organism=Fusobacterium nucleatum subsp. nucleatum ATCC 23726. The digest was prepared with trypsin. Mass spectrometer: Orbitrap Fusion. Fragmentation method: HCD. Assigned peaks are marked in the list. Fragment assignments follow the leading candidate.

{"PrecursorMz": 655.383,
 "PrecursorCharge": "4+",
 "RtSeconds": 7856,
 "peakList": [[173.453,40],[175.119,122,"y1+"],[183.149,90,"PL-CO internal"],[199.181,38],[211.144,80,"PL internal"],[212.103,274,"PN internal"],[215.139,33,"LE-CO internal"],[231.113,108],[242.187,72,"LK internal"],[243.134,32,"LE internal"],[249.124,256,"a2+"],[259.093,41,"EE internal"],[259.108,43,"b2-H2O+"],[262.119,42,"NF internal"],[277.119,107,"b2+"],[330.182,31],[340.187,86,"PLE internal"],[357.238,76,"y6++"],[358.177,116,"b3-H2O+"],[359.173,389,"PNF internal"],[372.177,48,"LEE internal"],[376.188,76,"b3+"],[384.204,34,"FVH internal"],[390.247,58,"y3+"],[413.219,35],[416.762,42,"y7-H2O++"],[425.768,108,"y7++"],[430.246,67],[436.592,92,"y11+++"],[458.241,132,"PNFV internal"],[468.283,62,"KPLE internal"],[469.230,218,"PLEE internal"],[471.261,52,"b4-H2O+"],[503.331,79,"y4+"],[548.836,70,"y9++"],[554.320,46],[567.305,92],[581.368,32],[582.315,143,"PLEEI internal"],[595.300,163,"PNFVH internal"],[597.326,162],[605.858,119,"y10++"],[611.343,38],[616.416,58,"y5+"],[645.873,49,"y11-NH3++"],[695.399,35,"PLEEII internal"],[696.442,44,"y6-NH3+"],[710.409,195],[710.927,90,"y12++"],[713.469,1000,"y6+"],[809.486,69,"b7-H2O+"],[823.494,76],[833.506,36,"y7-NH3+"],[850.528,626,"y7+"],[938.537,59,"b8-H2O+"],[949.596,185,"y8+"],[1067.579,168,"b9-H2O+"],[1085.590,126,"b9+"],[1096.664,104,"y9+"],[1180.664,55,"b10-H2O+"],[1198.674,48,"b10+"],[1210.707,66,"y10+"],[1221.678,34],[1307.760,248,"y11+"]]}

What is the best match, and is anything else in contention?
EFVLKPLEEIIPNFVHPLLSKR
Estimated confidence: 99%

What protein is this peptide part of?
Bifunctional folate synthesis protein (folK, D5RF45), residues 240 to 261.

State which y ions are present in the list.
y1, y3, y4, y5, y6, y7, y8, y9, y10, y11 and y12.

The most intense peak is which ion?
That peak, m/z 713.469, is y6+: the last 6 residues (PLLSKR), charge 1+.

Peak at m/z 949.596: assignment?
The ion y8+ gives the peak at m/z 949.596; it corresponds to the last 8 residues (VHPLLSKR), charge 1+.